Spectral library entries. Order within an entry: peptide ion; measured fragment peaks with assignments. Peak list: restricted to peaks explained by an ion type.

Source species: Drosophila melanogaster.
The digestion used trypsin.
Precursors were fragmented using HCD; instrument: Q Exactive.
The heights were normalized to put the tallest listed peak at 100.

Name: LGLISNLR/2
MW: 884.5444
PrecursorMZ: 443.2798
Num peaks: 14
143.118 14 a2
158.092 8 y1-NH3
171.112 27 b2
175.119 25 y1
271.176 6 y2-NH3
284.197 17 b3
288.202 5 y2
315.167 6 int(ISN)
402.244 6 y3
472.251 6 y4-NH3
489.277 100 y4
602.361 79 y5
715.444 22 y6
772.466 78 y7
Estimated confidence: confident, 99%